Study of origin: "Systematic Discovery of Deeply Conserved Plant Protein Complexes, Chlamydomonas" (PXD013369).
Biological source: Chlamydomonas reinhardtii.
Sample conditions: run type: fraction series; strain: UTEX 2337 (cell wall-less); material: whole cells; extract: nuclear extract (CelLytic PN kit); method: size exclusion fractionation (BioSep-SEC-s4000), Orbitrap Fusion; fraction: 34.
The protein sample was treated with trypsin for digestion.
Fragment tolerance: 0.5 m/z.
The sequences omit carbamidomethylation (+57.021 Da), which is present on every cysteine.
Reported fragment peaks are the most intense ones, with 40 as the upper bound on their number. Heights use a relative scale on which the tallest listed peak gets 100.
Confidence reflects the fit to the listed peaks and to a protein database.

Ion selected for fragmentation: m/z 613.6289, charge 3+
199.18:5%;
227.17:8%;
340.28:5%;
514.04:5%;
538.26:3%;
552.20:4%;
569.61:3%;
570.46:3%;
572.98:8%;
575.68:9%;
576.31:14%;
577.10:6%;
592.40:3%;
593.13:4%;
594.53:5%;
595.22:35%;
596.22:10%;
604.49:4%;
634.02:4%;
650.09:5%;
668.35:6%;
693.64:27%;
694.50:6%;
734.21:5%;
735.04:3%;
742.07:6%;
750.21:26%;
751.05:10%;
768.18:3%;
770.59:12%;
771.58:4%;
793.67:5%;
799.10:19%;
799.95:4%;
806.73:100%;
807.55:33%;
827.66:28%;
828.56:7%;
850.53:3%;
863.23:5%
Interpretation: GGAGGGSEDFRPFLACLK [high, 99%]
PTMs: only the fixed ones; Chemical formula: C80H123N23O25S; Theoretical neutral mass: 1837.8781 Da; Mass error: -7.2 ppm; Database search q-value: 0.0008; Source protein: Uncharacterized protein (CHLRE_07g323450v5, A0A2K3DJ67); Protein's organism: Chlamydomonas reinhardtii; Observed mass: 1837.865 Da; Order not fixed by the main ion series: S7-E8, F10-F13, L14-K18
Peak labels:
199.18:5% ?;
227.17:8% ?;
340.28:5% ?;
514.04:5% ?;
538.26:3% ?;
552.20:4% ?;
569.61:3% ?;
570.46:3% ?;
572.98:8% b_8;
575.68:9% y_16 3+;
576.31:14% y_9 2+;
577.10:6% ?;
592.40:3% ?;
593.13:4% ?;
594.53:5% ?;
595.22:35% ?;
596.22:10% ?;
604.49:4% y_5;
634.02:4% y_10 2+;
650.09:5% ?;
668.35:6% ?;
693.64:27% ?;
694.50:6% ?;
734.21:5% ?;
735.04:3% ?;
742.07:6% y_12 2+;
750.21:26% ?;
751.05:10% ?;
768.18:3% ?;
770.59:12% y_13 2+;
771.58:4% ?;
793.67:5% ?;
799.10:19% y_14 2+;
799.95:4% ?;
806.73:100% ?;
807.55:33% ?;
827.66:28% y_15 2+;
828.56:7% ?;
850.53:3% ?;
863.23:5% ?